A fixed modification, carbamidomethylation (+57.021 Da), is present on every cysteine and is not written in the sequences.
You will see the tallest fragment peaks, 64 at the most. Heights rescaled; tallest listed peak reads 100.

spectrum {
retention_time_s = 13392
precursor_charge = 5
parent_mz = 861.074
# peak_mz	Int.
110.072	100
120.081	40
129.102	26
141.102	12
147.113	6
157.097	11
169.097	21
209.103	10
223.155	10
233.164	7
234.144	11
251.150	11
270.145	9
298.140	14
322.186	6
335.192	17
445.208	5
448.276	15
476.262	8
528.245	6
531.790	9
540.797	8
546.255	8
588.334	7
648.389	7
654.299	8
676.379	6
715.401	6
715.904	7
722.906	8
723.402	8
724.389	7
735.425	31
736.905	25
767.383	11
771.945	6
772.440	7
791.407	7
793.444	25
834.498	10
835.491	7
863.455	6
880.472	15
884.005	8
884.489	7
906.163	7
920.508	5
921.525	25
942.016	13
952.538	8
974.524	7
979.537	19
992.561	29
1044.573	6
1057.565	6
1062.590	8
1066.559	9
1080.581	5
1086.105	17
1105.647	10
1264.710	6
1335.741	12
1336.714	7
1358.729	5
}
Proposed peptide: [+43.0058]-LLSHCLLVTLAAHLPAEFTPAVHASLDKFLASVSTVLTSK
Conf.: likely
Labelled peaks:
ion	m/z
y1	147.11
y2	234.14
y3	335.19
y4	448.28
y6	648.39
y7	735.43
y8	834.50
y9	921.53
y10	992.56
y11	1105.65
y17^2	884.01
y18^2	952.54
y21^2	1086.11
y26^2	1358.73
y26^3	906.16
b1	157.10
b5	654.30
b6	767.38
b7	880.47
b8	979.54
b9	1080.58
b9^2	540.80
b11	1264.71
b12	1335.74
b13^2	736.91
b14^2	793.44
b17^2	942.02
b27^3	974.52
b4-H2O	476.26
b9-H2O^2	531.79
b10-H2O^2	588.33
a1	129.10
internal PA-CO	141.10
internal PA	169.10
internal AH	209.10
internal HL-CO	223.16
internal HL	251.15
internal TPA	270.15
internal PAE	298.14
internal AHL	322.19
internal PAEF	445.21
internal PAEFT	546.26
imm(H)	110.07
imm(F)	120.08

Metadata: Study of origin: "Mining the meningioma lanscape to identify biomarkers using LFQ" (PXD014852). Sample origin: Homo sapiens. Experimental condition: material: brain tumor tissue; clinical group: meningioma. Protease for the digest: trypsin. The instrument was Q Exactive, and the fragmentation method was HCD.